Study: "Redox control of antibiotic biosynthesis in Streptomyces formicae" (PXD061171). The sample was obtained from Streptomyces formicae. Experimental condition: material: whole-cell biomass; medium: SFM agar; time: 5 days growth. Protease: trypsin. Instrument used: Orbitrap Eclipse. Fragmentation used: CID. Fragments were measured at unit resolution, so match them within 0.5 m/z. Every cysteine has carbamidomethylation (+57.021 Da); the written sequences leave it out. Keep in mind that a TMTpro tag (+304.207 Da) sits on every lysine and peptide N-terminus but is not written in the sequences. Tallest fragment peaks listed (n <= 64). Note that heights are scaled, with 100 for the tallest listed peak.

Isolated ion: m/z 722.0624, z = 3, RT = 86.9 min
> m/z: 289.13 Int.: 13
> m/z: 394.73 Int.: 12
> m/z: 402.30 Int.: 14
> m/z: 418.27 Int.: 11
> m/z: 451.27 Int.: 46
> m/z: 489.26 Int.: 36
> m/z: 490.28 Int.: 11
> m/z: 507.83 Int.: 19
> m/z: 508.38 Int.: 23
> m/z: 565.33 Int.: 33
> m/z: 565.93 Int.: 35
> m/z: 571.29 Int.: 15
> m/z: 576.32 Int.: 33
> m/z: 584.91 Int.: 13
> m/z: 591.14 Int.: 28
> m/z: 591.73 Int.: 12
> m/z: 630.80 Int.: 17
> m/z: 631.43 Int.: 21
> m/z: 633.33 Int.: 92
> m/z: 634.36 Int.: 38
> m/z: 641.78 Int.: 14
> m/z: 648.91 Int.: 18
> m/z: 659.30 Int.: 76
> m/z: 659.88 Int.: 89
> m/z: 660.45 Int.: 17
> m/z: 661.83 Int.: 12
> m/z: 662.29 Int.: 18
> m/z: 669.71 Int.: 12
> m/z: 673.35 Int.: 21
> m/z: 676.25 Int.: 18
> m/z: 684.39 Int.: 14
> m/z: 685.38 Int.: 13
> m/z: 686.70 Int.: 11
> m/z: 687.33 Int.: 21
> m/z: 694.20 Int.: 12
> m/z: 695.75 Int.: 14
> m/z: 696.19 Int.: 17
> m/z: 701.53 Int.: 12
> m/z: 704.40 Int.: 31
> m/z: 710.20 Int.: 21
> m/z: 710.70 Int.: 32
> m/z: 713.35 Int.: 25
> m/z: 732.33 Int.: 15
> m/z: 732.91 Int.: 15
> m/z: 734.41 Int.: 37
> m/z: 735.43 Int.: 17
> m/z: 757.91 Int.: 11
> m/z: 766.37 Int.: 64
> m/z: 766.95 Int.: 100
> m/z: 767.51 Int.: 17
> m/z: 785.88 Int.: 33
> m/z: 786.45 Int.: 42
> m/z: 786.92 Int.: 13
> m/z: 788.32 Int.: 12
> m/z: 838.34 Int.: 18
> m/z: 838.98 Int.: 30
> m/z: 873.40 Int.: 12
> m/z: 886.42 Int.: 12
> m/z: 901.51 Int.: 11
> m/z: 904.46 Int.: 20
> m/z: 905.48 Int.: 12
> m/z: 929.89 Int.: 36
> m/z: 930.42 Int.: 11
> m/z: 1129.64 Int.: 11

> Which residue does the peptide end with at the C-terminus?
Arginine (R)

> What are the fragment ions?
y2 +NR (289.13), y3 +I (402.30), y4 +S (489.26), y5 +S (576.32), y6 +G (633.33), y7 +T (734.41), y9 +GL (904.46), b1 +I (418.27), b4 +QNQ (788.32), b5 +L (901.51), b7 +LD (1129.64), b8 2+ +M (630.80), b9 2+ +G (659.30), b11 2+ +LT (766.37), b12-H2O 2+ (785.88), y4 iso1 (490.28), y6 iso1 (634.36), y7 iso1 (735.43), y9 iso1 (905.48)

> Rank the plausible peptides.
IQNQLLDMGLTGSSINR [very strong]